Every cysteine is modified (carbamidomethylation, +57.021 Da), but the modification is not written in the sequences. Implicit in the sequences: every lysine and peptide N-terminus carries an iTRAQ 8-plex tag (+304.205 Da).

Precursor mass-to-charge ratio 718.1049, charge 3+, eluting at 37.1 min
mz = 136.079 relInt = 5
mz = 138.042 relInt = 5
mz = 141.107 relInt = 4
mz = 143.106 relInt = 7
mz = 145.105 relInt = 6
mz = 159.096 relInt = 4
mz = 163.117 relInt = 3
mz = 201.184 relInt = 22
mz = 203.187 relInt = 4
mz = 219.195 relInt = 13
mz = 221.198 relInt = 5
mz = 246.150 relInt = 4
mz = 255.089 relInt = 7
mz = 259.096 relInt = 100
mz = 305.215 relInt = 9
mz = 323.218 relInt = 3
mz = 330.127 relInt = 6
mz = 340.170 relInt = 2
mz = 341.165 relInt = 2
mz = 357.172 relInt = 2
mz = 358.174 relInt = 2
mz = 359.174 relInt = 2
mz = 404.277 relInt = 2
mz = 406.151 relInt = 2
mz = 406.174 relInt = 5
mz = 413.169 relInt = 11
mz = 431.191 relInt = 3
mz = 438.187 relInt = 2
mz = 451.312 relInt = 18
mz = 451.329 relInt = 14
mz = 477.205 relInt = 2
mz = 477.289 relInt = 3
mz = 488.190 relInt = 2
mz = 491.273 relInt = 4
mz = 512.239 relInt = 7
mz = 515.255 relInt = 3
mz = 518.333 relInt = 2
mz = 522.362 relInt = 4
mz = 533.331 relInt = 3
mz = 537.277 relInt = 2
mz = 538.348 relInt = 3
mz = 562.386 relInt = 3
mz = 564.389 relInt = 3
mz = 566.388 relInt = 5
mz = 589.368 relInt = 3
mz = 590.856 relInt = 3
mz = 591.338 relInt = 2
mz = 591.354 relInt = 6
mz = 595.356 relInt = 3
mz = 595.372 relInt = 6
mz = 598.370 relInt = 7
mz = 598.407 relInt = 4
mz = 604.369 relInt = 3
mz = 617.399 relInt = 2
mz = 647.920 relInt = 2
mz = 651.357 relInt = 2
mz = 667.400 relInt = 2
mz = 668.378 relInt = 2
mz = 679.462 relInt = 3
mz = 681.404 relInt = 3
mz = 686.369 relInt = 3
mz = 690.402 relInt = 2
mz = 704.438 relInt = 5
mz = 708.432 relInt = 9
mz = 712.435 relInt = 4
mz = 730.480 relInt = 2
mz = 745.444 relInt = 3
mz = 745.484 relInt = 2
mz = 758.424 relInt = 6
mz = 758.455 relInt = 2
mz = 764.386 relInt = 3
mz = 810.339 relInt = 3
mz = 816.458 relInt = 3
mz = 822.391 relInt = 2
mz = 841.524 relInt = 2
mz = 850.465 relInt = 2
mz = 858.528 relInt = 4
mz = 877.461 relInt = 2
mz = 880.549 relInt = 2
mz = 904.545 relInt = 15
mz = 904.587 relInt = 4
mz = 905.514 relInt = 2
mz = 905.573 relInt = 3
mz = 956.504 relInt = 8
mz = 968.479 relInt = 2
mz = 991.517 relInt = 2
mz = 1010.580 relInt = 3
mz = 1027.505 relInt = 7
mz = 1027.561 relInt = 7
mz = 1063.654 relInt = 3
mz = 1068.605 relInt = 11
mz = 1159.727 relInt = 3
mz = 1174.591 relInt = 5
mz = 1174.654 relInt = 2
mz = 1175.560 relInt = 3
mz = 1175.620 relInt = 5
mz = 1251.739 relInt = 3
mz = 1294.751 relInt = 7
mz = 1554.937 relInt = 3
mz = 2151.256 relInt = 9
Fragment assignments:
451.31  y1
477.29  b3 2+
591.35  b5 2+
598.37  y2
704.44  b7 2+
712.44  precursor-NH3 3+
745.44  y3
841.52  y4-NH3
858.53  y4
1068.61  b4
1294.75  b6
1554.94  b8
Rank 1: TKDDILLFFK
Match probability: 90%
Modified residues: only the fixed ones
Elemental formula: C81[13C]21H166N21[15N]3O25
Monoisotopic mass: 2151.3072 Da
Matched intensity: 13%
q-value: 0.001
Observed mass: 2151.293 Da
Residues whose order the peaks leave open: T1-D3

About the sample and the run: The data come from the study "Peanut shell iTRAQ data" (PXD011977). Derived from Arachis hypogaea. Sample conditions: run type: fraction series; material: shell; extract: high-pH reversed-phase peptide fraction; itraq channels: mixed treatment conditions. The proteins were cleaved with trypsin. Spectra from TripleTOF 5600.